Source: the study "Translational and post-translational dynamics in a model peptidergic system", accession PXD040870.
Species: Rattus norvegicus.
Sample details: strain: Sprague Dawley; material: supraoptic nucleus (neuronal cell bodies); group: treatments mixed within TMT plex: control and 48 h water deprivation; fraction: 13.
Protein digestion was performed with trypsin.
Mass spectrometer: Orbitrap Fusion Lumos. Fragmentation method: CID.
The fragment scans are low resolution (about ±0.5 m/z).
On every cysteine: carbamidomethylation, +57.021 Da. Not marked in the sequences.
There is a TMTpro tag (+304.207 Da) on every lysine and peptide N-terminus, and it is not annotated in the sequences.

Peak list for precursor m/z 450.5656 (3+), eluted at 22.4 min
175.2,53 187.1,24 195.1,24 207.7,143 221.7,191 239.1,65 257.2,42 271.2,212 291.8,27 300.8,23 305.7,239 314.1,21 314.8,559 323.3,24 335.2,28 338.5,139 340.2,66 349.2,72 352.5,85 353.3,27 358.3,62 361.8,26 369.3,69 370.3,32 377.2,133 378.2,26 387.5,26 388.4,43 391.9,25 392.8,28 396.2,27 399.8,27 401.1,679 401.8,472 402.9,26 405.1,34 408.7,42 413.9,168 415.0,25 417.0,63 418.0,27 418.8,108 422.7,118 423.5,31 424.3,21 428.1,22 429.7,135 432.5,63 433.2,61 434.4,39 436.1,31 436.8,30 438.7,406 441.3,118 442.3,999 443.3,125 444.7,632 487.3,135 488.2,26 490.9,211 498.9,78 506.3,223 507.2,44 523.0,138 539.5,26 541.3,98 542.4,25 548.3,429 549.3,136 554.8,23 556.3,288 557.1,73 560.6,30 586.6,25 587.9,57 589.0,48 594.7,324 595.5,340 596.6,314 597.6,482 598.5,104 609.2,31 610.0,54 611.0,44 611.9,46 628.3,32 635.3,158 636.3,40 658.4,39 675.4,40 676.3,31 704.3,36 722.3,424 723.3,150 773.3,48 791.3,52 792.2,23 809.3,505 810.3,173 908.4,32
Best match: HVSSEEAMR [firm]
Modified residues: only the fixed ones; Matched intensity: 42%; Stretches of unproven order: none
Peak labels:
* 175.2 = y1
* 377.2 = y3
* 506.3 = y4
* 635.3 = y5
* 722.3 = y6
* 809.3 = y7
* 908.4 = y8
* 442.3 = b1
* 221.7 = b1++
* 541.3 = b2
* 271.2 = b2++
* 628.3 = b3
* 314.8 = b3++
* 422.7 = b5++
* 487.3 = b6++
* 523.0 = b7++
* 413.9 = b5-H2O++
* 444.7 = p-H2O+++
* 378.2 = y3 isotope
* 443.3 = b1 isotope
* 507.2 = y4 isotope
* 542.4 = b2 isotope
* 636.3 = y5 isotope
* 723.3 = y6 isotope
* 810.3 = y7 isotope